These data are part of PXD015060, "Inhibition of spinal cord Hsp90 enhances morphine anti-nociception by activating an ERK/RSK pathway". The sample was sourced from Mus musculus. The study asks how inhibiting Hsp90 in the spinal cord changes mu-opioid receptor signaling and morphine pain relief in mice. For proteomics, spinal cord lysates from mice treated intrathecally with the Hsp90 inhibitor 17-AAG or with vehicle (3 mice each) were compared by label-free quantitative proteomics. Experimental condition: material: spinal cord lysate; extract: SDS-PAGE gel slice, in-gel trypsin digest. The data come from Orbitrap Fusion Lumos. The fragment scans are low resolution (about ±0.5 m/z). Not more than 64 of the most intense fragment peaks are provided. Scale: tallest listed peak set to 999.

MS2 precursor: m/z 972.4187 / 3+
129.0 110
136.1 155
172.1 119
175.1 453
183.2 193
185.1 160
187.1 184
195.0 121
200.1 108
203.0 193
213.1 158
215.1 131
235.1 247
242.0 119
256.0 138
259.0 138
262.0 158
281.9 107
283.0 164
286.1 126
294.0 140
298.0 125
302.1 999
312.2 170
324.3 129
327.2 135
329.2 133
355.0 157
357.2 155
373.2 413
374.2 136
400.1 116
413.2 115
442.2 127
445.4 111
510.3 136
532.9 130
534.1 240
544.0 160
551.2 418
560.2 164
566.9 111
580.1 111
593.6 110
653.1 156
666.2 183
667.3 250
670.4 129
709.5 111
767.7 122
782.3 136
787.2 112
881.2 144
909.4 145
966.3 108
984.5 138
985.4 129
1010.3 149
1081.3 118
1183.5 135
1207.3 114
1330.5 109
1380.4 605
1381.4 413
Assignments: -
Peptide call: unknown
Precursor neutral mass: 2914.234 Da